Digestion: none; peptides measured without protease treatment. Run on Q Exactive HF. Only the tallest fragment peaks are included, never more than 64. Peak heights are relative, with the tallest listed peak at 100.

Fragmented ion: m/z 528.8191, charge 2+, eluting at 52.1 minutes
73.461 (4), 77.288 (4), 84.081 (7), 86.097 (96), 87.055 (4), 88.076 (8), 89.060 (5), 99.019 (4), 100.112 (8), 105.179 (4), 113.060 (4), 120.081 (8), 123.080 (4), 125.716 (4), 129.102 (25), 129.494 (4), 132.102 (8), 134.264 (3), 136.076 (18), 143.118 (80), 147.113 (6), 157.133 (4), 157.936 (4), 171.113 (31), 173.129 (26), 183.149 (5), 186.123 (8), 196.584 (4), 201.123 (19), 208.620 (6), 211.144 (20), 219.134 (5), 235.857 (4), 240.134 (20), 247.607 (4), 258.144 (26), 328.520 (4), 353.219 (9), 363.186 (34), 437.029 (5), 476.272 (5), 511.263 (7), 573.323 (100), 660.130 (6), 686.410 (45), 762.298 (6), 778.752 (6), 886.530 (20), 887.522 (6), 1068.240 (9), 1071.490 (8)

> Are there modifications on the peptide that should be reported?
No modification to report.

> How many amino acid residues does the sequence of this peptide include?
The peptide is 10 residues long.

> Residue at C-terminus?
The residue is lysine (K).

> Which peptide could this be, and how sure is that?
* GLSLLPLSEK (0.99)

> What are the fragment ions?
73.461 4 unknown
77.288 4 unknown
84.081 7 imm(K-NH3)
86.097 96 imm(L/I)
87.055 4 unknown
88.076 8 unknown
89.060 5 unknown
99.019 4 unknown
100.112 8 unknown
105.179 4 unknown
113.060 4 unknown
120.081 8 unknown
123.080 4 unknown
125.716 4 unknown
129.102 25 y1-H2O
129.494 4 unknown
132.102 8 unknown
134.264 3 unknown
136.076 18 unknown
143.118 80 a2
147.113 6 y1
157.133 4 unknown
157.936 4 unknown
171.113 31 b2
173.129 26 internal-LS-CO
183.149 5 internal-LP-CO
186.123 8 unknown
196.584 4 unknown
201.123 19 internal-LS
208.620 6 unknown
211.144 20 internal-LP
219.134 5 unknown
235.857 4 unknown
240.134 20 b3-H2O
247.607 4 unknown
258.144 26 b3
328.520 4 unknown
353.219 9 b4-H2O
363.186 34 y3
437.029 5 unknown
476.272 5 y4
511.263 7 unknown
573.323 100 y5
660.130 6 unknown
686.410 45 y6
762.298 6 unknown
778.752 6 unknown
886.530 20 y8
887.522 6 unknown
1068.240 9 unknown
1071.490 8 unknown

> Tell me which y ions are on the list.
y1, y3, y4, y5, y6 and y8.

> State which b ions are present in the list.
b2 and b3.

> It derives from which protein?
Plectin (PLEC, Q15149), residues 3343 to 3352.